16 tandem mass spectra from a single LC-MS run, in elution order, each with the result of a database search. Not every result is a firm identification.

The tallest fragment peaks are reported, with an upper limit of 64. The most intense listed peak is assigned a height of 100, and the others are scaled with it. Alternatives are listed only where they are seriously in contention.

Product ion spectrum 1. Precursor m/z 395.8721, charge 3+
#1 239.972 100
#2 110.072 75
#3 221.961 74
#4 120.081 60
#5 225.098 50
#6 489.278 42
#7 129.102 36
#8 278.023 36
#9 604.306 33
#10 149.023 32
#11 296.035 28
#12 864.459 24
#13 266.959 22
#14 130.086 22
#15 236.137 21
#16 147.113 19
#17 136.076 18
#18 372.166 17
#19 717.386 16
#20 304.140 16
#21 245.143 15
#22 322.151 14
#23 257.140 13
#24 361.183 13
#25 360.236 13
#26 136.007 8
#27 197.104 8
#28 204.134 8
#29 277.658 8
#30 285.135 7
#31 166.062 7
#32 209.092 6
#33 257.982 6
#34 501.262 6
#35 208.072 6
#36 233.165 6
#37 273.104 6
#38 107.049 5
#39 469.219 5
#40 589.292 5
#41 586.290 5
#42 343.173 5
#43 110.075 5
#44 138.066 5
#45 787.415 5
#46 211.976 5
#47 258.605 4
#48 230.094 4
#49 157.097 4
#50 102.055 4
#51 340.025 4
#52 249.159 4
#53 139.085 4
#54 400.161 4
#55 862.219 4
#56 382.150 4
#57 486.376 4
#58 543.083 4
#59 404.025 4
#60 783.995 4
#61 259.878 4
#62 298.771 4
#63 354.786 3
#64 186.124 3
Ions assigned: 147.113 -> y1 +K | 204.134 -> y2 +G | 360.236 -> y3 +R | 489.278 -> y4 +E | 245.143 -> y4(2+) | 604.306 -> y5 +D | 717.386 -> y6 +L | 864.459 -> y7 +F | 501.262 -> y8(2+) +H | 322.151 -> b3 +PSH | 469.219 -> b4 +F | 129.102 -> y1-18 | 130.086 -> y1-17 | 186.124 -> y2-18 | 236.137 -> y4-18(2+) | 586.290 -> y5-18 | 304.140 -> b3-18 | 157.097 -> a2 | 343.173 -> int(ERG) | 372.166 -> int(SHF) | 102.055 -> imm E | 110.072 -> imm H | 120.081 -> imm F
Proposed peptide: PSHFLDERGK (99%)
Explained intensity: 46%
Neutral mass: 1184.594 Da
Cleavage: one end was not made by the enzyme

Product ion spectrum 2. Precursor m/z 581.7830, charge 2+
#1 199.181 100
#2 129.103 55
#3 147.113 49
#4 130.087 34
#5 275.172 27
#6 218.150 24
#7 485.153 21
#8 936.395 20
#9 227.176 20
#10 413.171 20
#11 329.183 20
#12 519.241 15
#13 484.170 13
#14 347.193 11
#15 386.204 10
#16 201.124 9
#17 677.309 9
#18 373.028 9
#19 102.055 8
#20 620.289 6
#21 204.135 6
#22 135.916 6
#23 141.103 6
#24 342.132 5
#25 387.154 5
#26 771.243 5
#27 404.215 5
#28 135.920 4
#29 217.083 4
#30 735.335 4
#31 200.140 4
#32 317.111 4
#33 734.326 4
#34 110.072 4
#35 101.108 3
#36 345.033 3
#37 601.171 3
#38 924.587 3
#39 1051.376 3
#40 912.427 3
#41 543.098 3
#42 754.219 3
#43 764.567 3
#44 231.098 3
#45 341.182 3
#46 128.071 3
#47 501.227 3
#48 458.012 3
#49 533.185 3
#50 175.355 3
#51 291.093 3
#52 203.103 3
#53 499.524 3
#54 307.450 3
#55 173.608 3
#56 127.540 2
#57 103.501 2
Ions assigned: 147.113 -> y1 +K | 218.150 -> y2 +A | 404.215 -> y3 +E[Carbamidomethyl] | 519.241 -> y4 +D | 620.289 -> y5 +T | 734.326 -> y6 +N | 936.395 -> y8 +SD | 227.176 -> b2 +LL | 129.103 -> y1-18 | 130.087 -> y1-17 | 200.140 -> y2-18 | 201.124 -> y2-17 | 386.204 -> y3-18 | 501.227 -> y4-18 | 199.181 -> a2 | 217.083 -> int(TD) | 317.111 -> int(SDN) | 101.108 -> imm K
Proposed peptide: LLSDNTDE[Carbamidomethyl]AK (40%) or LLSDNTD[Carbamidomethyl]EAK (35%) or another sequence or form (25%)
These differ only in where the modification sits.
Neutral mass: 1161.551 Da

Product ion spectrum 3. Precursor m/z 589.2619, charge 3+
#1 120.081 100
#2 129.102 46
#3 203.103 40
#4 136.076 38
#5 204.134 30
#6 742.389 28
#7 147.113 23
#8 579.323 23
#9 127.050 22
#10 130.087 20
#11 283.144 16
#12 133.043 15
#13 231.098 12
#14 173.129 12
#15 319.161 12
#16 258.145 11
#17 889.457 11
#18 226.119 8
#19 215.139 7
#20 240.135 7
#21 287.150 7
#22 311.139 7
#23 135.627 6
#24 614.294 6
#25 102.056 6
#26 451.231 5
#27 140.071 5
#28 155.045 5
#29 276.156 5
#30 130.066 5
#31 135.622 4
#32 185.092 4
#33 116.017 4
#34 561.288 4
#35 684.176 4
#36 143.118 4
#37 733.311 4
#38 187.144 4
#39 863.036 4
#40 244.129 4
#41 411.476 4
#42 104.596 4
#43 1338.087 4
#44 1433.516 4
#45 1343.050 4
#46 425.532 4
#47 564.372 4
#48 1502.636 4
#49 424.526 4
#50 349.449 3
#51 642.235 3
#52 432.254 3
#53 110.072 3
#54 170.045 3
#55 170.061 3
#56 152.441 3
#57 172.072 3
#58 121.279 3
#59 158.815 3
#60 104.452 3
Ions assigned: 147.113 -> y1 +K | 276.156 -> y2 +E | 432.254 -> y3 +R | 579.323 -> y4 +F | 742.389 -> y5 +Y | 889.457 -> y6 +F | 172.072 -> b2 +GN | 129.102 -> y1-18 | 130.087 -> y1-17 | 258.145 -> y2-18 | 155.045 -> b2-17 | 642.235 -> b6-17 | 244.129 -> int(DK) | 283.144 -> int(FY-28) | 311.139 -> int(FY) | 102.056 -> imm E | 120.081 -> imm F | 133.043 -> imm C(cam) | 136.076 -> imm Y
Proposed peptide: GNDKEDGC[Carbamidomethyl]FYFREK at M+1 (99%)
Explained intensity: 57%
Neutral mass: 1764.764 Da (M+1 peak)

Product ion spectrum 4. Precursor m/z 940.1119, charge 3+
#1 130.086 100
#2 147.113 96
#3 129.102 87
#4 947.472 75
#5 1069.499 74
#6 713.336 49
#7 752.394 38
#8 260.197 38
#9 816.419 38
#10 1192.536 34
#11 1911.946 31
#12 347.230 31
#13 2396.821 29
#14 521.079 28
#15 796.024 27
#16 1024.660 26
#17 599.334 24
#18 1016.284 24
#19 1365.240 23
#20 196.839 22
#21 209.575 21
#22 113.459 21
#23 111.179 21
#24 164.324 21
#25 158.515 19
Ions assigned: 147.113 -> y1 +K | 260.197 -> y2 +L | 347.230 -> y3 +S | 752.394 -> b14(2+) | 816.419 -> b15(2+) +Q | 947.472 -> b17(2+) +FD | 1069.499 -> b19(2+) +ED | 1192.536 -> b21(2+) +MD | 129.102 -> y1-18 | 130.086 -> y1-17
Proposed peptide: SPSGRASTRPQHQIQFDEDMDSSLK at M+1 (90%)
Explained intensity: 61%
Neutral mass: 2817.314 Da (M+1 peak)

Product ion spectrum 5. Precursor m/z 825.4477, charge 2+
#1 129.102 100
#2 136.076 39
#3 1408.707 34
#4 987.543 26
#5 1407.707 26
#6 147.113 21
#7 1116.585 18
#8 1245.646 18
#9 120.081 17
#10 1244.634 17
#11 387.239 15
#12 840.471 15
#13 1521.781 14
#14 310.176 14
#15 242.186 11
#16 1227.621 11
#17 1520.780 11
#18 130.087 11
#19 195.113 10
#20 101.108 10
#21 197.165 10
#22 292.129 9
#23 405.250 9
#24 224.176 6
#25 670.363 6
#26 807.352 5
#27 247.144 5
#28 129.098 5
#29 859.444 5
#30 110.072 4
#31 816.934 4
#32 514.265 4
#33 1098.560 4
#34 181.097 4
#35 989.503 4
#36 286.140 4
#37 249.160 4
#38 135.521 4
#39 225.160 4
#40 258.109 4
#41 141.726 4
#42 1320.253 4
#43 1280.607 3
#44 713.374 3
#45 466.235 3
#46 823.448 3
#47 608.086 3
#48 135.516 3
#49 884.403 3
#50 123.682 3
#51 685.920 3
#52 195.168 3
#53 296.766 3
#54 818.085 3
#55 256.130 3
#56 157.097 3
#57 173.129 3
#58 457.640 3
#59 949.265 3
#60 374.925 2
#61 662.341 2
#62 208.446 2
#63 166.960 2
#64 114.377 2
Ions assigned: 147.113 -> y1 +K | 310.176 -> y2 +Y | 514.265 -> y4 +GF | 670.363 -> y5 +R | 840.471 -> y7 +GI | 987.543 -> y8 +F | 1116.585 -> y9 +E | 1244.634 -> y10 +Q | 1407.707 -> y11 +Y | 1520.780 -> y12 +L | 242.186 -> b2 +KL | 405.250 -> b3 +Y | 129.102 -> y1-18 | 130.087 -> y1-17 | 823.448 -> y7-17 | 1098.560 -> y9-18 | 1227.621 -> y10-17 | 224.176 -> b2-18 | 225.160 -> b2-17 | 387.239 -> b3-18 | 101.108 -> a1 | 258.109 -> int(QE) | 292.129 -> int(YQ) | 120.081 -> imm F | 136.076 -> imm Y | 1245.646 -> y10+i | 1408.707 -> y11+i | 1521.781 -> y12+i
Proposed peptide: KLYQEFGIRGFYK at M+1 (99%)
Explained intensity: 78%
Neutral mass: 1648.881 Da (M+1 peak)

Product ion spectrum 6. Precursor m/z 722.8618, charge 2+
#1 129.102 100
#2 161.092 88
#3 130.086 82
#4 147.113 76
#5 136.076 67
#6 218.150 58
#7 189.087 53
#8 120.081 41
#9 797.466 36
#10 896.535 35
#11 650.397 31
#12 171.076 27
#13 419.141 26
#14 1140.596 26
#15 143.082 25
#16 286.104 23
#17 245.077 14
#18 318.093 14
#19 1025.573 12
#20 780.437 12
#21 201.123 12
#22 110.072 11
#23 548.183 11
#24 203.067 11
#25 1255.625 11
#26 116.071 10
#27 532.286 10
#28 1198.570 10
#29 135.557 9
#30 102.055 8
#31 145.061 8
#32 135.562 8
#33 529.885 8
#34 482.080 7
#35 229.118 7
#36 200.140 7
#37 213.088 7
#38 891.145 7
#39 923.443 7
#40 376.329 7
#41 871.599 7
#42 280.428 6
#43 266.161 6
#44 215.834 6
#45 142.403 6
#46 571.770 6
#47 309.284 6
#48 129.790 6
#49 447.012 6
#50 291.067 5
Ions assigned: 147.113 -> y1 +K | 218.150 -> y2 +A | 650.397 -> y5 +RYL | 797.466 -> y6 +F | 896.535 -> y7 +V | 1025.573 -> y8 +E | 1140.596 -> y9 +D | 1255.625 -> y10 +D | 189.087 -> b2 +TS | 419.141 -> b4 +DD | 548.183 -> b5 +E | 129.102 -> y1-18 | 130.086 -> y1-17 | 200.140 -> y2-18 | 201.123 -> y2-17 | 780.437 -> y6-17 | 171.076 -> b2-18 | 286.104 -> b3-18 | 161.092 -> a2 | 203.067 -> int(SD) | 229.118 -> int(EV) | 245.077 -> int(DE) | 318.093 -> int(SDD) | 532.286 -> int(EVFR) | 102.055 -> imm E | 120.081 -> imm F | 136.076 -> imm Y
Proposed peptide: TSDDEVFRYLAK at M+1 (99%)
Explained intensity: 83%
Neutral mass: 1443.709 Da (M+1 peak)

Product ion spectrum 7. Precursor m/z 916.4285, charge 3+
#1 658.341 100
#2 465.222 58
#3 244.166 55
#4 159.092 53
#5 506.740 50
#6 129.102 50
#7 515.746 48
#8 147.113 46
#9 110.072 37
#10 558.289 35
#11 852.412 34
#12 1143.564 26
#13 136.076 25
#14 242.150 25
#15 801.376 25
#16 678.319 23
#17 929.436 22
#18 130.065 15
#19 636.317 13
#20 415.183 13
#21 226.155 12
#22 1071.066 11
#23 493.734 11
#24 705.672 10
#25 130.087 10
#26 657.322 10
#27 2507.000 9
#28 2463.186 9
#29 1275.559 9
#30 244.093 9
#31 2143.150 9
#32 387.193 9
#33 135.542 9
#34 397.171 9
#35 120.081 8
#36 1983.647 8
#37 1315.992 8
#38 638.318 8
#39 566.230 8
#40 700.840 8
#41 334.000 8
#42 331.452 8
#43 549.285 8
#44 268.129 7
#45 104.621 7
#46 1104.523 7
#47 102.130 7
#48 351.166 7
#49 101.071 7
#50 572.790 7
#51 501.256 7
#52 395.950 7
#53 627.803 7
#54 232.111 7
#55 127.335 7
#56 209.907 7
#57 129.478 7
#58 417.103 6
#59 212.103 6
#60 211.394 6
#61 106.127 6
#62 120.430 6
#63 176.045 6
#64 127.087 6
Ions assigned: 147.113 -> y1 +K | 244.166 -> y2 +P | 658.341 -> y6 | 1275.559 -> y11 | 501.256 -> b4 | 638.318 -> b5 +H | 801.376 -> b6 +Y | 929.436 -> b7 +Q | 465.222 -> b7(2+) | 515.746 -> b8(2+) +T | 1143.564 -> b9 +I | 636.317 -> b10(2+) +Q | 700.840 -> b11(2+) +E | 129.102 -> y1-18 | 130.087 -> y1-17 | 226.155 -> y2-18 | 506.740 -> b8-18(2+) | 627.803 -> b10-17(2+) | 242.150 -> int(IQ) | 244.093 -> int(AGD) | 415.183 -> int(PSTE) | 101.071 -> imm Q | 110.072 -> imm H | 136.076 -> imm Y | 159.092 -> imm W
Proposed peptide: SAWRHYQTIQEAGDWC[Carbamidomethyl]VPSTEPK at M+1 (99%)
Explained intensity: 66%
Neutral mass: 2746.264 Da (M+1 peak)

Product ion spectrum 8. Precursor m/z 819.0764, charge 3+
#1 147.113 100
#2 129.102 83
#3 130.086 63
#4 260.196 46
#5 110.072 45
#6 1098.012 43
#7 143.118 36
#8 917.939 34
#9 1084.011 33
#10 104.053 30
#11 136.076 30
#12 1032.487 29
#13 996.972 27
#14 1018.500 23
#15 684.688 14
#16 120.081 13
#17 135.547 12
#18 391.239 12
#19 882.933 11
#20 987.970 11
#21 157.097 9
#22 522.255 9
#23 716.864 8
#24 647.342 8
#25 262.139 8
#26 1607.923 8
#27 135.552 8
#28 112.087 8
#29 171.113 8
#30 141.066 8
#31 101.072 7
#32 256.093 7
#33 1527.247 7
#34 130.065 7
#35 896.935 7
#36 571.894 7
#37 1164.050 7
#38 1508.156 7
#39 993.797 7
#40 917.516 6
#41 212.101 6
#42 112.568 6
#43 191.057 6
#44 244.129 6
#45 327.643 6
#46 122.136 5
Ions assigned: 147.113 -> y1 +K | 260.196 -> y2 +L | 391.239 -> y3 +M | 157.097 -> b2 +VG | 917.939 -> b17(2+) | 996.972 -> b19(2+) +AS | 1032.487 -> b20(2+) +A | 1098.012 -> b21(2+) +M | 130.086 -> y1-17 | 987.970 -> b19-18(2+) | 129.102 -> a2 | 212.101 -> int(PGG) | 104.053 -> imm M | 112.087 -> imm R-17 | 136.076 -> imm Y
Proposed peptide: VGMDYRTSILRPGGSEDASAMLK at M+1 (90%)
Explained intensity: 60%
Neutral mass: 2454.207 Da (M+1 peak)

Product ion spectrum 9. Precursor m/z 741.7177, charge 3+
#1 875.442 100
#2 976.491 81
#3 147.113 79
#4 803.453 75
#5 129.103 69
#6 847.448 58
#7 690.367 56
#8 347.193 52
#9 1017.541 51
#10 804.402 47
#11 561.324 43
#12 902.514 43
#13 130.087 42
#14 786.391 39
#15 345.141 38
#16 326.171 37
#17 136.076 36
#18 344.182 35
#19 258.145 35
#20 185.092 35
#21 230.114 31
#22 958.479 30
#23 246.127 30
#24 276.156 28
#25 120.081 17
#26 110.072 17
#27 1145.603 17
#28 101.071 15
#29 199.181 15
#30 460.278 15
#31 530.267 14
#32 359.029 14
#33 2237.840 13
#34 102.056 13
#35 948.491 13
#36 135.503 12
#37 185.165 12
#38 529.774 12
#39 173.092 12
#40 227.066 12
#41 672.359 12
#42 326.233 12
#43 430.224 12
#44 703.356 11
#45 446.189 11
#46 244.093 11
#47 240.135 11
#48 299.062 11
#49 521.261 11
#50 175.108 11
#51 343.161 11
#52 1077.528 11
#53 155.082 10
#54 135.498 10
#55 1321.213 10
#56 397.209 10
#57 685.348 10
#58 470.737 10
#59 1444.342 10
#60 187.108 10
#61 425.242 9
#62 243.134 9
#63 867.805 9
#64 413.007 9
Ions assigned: 147.113 -> y1 +K | 276.156 -> y2 +E | 347.193 -> y3 +A | 460.278 -> y4 +L | 561.324 -> y5 +T | 690.367 -> y6 +E | 803.453 -> y7 +I | 902.514 -> y8 +V | 1017.541 -> y9 +D | 1145.603 -> y10 +Q | 430.224 -> b3 +C[Carbamidomethyl]IR | 703.356 -> b6 +VSS | 804.402 -> b7 +T | 875.442 -> b8 +A | 976.491 -> b9 +T | 1077.528 -> b10 +T | 129.103 -> y1-18 | 130.087 -> y1-17 | 258.145 -> y2-18 | 672.359 -> y6-18 | 685.348 -> b6-18 | 786.391 -> b7-18 | 958.479 -> b9-18 | 530.267 -> b10-18(2+) | 246.127 -> a2 | 847.448 -> a8 | 948.491 -> a9 | 155.082 -> int(TA-18) | 173.092 -> int(TA) | 187.108 -> int(VS) | 230.114 -> int(TQ) | 243.134 -> int(IE) | 244.093 -> int(QD) | 326.171 -> int(IET-18) | 343.161 -> int(QDV) | 344.182 -> int(IET) | 345.141 -> int(TQD) | 446.189 -> int(TTQD) | 101.071 -> imm Q | 102.056 -> imm E
Proposed peptide: C[Carbamidomethyl]IRVSSTATTQDVIETLAEK at M+1 (99%)
Explained intensity: 80%
Neutral mass: 2222.131 Da (M+1 peak)

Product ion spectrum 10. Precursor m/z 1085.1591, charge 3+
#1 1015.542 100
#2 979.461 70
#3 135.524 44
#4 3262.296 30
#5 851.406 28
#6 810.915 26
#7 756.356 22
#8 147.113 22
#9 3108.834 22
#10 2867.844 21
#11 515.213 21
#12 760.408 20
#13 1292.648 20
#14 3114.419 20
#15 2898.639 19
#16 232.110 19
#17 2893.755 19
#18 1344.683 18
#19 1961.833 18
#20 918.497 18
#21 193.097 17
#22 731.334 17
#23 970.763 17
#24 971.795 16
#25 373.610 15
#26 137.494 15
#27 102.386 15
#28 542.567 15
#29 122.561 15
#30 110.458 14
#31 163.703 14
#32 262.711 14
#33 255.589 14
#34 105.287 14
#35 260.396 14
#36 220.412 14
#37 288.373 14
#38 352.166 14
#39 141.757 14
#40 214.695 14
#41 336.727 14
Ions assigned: 147.113 -> y1 +K | 760.408 -> y8 | 918.497 -> y10 +SA | 1015.542 -> y11 +P | 1344.683 -> y14 +VTE | 851.406 -> b7 | 979.461 -> b8 +Q
Proposed peptide: YLGRMTEQPMM[Oxidation]C[Carbamidomethyl]AYC[Carbamidomethyl]VTEPSAGSDVAAIK at M+1 (50%) or YLGRMTEQPM[Oxidation]MC[Carbamidomethyl]AYC[Carbamidomethyl]VTEPSAGSDVAAIK at M+1 (40%)
These differ only in where the modification sits.
Neutral mass: 3252.455 Da (M+1 peak)

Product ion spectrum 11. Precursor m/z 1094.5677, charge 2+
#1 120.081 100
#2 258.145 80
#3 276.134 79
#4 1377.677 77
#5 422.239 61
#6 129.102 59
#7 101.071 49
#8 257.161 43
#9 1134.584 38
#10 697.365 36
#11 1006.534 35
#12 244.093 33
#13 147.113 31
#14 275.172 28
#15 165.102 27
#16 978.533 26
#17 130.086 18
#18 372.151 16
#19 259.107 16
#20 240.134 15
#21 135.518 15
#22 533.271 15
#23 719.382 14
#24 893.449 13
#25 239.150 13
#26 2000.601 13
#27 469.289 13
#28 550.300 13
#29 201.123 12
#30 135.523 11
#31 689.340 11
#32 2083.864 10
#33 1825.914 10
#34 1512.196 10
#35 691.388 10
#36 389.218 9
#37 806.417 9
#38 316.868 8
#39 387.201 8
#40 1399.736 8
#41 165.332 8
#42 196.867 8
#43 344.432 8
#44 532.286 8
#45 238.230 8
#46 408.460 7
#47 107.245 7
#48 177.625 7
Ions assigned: 147.113 -> y1 +K | 275.172 -> y2 +Q | 422.239 -> y3 +F | 550.300 -> y4 +Q | 697.365 -> y5 +F | 469.289 -> b4 | 719.382 -> b6 +SY | 806.417 -> b7 +S | 893.449 -> b8 +S | 1006.534 -> b9 +L | 1134.584 -> b10 +Q | 1377.677 -> b12 +QD | 689.340 -> b12(2+) | 129.102 -> y1-18 | 130.086 -> y1-17 | 257.161 -> y2-18 | 258.145 -> y2-17 | 532.286 -> y4-18 | 533.271 -> y4-17 | 691.388 -> a6 | 978.533 -> a9 | 201.123 -> int(SL) | 244.093 -> int(QD) | 276.134 -> int(FQ) | 372.151 -> int(QQD) | 389.218 -> int(IFQ) | 101.071 -> imm Q | 120.081 -> imm F
Proposed peptide: ALQRSYSSLQQDIFQFQK at M+1 (99%)
Explained intensity: 81%
Neutral mass: 2187.121 Da (M+1 peak)

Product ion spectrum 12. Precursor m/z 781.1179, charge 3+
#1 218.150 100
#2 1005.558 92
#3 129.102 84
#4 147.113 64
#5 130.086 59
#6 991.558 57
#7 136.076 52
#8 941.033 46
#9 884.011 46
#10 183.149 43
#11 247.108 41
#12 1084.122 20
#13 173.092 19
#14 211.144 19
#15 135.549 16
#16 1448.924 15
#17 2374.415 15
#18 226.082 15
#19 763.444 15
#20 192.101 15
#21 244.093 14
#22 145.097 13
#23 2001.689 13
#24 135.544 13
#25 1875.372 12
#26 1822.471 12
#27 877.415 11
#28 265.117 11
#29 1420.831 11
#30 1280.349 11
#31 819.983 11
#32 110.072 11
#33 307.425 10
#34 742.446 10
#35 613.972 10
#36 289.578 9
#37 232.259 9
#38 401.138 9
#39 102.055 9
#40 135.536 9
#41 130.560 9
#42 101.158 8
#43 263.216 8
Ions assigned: 147.113 -> y1 +K | 218.150 -> y2 +A | 173.092 -> b2 +TA | 763.444 -> b14(2+) | 819.983 -> b15(2+) +L | 884.011 -> b16(2+) +Q | 941.033 -> b17(2+) +N | 1005.558 -> b18(2+) +E | 129.102 -> y1-18 | 130.086 -> y1-17 | 1420.831 -> b13-18 | 145.097 -> a2 | 226.082 -> int(NE-18) | 244.093 -> int(NE) | 102.055 -> imm E
Proposed peptide: TAVSLLRNLSRNLSLQNEIAK at M+1 (90%)
Explained intensity: 56%
Neutral mass: 2340.332 Da (M+1 peak)

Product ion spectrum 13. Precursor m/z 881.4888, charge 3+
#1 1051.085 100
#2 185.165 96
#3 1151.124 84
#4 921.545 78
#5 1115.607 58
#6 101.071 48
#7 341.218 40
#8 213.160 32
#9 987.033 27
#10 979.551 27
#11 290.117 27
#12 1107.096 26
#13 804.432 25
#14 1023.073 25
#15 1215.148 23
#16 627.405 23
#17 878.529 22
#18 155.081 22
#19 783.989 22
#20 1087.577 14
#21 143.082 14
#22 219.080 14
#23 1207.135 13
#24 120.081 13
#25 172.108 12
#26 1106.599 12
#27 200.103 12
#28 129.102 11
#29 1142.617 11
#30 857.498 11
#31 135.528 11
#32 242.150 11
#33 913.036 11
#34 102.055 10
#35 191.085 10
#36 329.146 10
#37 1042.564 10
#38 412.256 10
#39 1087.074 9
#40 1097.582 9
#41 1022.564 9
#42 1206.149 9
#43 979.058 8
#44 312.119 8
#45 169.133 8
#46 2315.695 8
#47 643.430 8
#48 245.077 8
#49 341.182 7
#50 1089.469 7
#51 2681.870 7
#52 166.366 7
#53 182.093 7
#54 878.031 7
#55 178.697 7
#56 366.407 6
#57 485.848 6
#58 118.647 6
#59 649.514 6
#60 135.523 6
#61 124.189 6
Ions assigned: 643.430 -> y5 | 627.405 -> y10(2+) | 783.989 -> y13(2+) +LAE | 878.031 -> y15(2+) +ST | 921.545 -> y16(2+) +S | 979.058 -> y17(2+) +D | 1051.085 -> y19(2+) +GS | 1115.607 -> y20(2+) +E | 1151.124 -> y21(2+) +A | 1215.148 -> y22(2+) +Q | 213.160 -> b2 +VI | 341.218 -> b3 +Q | 412.256 -> b4 +A | 129.102 -> y1-18 | 913.036 -> y16-17(2+) | 1042.564 -> y19-17(2+) | 1106.599 -> y20-18(2+) | 1107.096 -> y20-17(2+) | 1142.617 -> y21-17(2+) | 1206.149 -> y22-18(2+) | 185.165 -> a2 | 172.108 -> int(QA-28) | 200.103 -> int(QA) | 242.150 -> int(IQ) | 329.146 -> int(QAE) | 101.071 -> imm Q | 102.055 -> imm E | 878.529 -> y15(2+)+i | 979.551 -> y17(2+)+i
Proposed peptide: VIQAEGSDSSTLAEIEVLRQRVLK at M+1 (90%)
Explained intensity: 69%
Neutral mass: 2641.445 Da (M+1 peak)

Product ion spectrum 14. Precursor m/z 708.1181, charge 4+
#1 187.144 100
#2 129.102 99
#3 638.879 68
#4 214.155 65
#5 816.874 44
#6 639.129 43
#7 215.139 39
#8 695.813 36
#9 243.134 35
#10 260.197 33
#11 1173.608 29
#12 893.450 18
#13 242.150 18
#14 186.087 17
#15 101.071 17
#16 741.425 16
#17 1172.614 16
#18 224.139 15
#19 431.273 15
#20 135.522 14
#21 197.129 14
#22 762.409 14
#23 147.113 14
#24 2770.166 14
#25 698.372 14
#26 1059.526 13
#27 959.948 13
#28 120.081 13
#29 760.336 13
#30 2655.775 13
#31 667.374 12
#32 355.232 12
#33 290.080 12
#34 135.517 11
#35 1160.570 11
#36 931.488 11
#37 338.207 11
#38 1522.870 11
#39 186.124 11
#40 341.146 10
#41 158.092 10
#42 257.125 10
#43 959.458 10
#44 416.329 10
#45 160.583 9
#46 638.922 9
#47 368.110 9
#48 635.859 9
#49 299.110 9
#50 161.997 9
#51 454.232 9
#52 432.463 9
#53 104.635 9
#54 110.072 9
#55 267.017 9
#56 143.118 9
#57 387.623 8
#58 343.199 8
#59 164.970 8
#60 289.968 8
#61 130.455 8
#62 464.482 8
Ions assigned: 147.113 -> y1 +K | 431.273 -> y3 +QR | 762.409 -> y6 +TTE | 893.450 -> y7 +M | 695.813 -> y11(2+) | 760.336 -> y12(2+) +E | 816.874 -> y13(2+) +L | 215.139 -> b2 +TI | 343.199 -> b3 +Q | 129.102 -> y1-18 | 197.129 -> b2-18 | 454.232 -> b4-17 | 667.374 -> b6-18 | 187.144 -> a2 | 101.071 -> imm Q | 110.072 -> imm H
Proposed peptide: TIQQTLILANVLEAC[Carbamidomethyl]EHMTTEQRK at M+2 (90%)
Explained intensity: 39%
Neutral mass: 2828.443 Da (M+2 peak)

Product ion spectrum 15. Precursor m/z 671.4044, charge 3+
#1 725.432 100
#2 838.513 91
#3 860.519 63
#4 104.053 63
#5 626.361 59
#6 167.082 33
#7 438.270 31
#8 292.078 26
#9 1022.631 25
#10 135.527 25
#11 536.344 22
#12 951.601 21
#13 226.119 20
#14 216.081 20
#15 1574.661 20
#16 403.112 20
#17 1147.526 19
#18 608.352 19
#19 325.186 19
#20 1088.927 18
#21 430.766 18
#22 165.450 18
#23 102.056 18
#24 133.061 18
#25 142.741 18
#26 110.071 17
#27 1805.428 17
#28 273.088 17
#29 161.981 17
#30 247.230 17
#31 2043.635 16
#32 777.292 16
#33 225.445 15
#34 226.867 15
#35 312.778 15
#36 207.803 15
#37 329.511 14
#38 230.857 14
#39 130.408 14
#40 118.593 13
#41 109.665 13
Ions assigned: 536.344 -> y4 | 860.519 -> y8 | 430.766 -> y8(2+) | 626.361 -> b5 | 725.432 -> b6 +V | 838.513 -> b7 +I | 951.601 -> b8 +L | 1022.631 -> b9 +A | 608.352 -> b5-18 | 226.119 -> int(PGA) | 325.186 -> int(PGAV) | 438.270 -> int(PGAVL) | 102.056 -> imm E
Proposed peptide: VRIEQVILAEPGAVLLYK at M+1 (90%)
Explained intensity: 48%
Neutral mass: 2011.191 Da (M+1 peak)

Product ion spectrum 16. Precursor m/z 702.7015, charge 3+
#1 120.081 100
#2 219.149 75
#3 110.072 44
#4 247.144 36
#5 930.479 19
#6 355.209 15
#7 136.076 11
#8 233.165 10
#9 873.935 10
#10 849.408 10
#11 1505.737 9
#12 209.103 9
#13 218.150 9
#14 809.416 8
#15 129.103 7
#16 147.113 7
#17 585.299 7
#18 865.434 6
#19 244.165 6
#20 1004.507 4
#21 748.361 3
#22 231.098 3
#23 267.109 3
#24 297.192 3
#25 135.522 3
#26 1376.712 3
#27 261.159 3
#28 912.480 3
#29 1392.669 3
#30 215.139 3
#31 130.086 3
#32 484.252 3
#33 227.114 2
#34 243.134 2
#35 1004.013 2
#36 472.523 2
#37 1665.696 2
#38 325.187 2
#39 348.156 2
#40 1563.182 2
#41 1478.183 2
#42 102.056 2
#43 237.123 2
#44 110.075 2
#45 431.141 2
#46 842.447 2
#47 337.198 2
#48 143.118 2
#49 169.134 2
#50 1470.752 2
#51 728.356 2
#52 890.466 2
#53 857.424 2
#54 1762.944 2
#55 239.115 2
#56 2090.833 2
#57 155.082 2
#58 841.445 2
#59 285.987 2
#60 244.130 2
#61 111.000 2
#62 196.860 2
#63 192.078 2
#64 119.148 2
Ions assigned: 147.113 -> y1 +K | 218.150 -> y2 +A | 355.209 -> y3 +H | 484.252 -> y4 +E | 585.299 -> y5 +T | 748.361 -> y6 +Y | 849.408 -> y7 +T | 809.416 -> y14(2+) | 873.935 -> y15(2+) +E | 930.479 -> y16(2+) +L | 1004.013 -> y17(2+) +F | 247.144 -> b2 +VF | 129.103 -> y1-18 | 130.086 -> y1-17 | 337.198 -> y3-18 | 219.149 -> a2 | 209.103 -> int(HA) | 215.139 -> int(LE-28) | 231.098 -> int(TE) | 233.165 -> int(FL-28) | 239.115 -> int(EH-28) | 243.134 -> int(LE) | 261.159 -> int(FL) | 267.109 -> int(EH) | 102.056 -> imm E | 110.072 -> imm H | 120.081 -> imm F | 136.076 -> imm Y | 1004.507 -> y17(2+)+i
Proposed peptide: VFLEN[Deamidated]VIRDAVTYTEHAK (85%) or another sequence or form (15%)
Explained intensity: 82%
Neutral mass: 2105.083 Da

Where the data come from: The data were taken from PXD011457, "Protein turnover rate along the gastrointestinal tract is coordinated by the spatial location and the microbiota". Sample source (organism): Mus musculus. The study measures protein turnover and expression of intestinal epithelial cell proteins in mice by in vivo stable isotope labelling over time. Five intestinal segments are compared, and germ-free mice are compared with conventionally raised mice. The protease here was trypsin. Note that fragmentation was by HCD.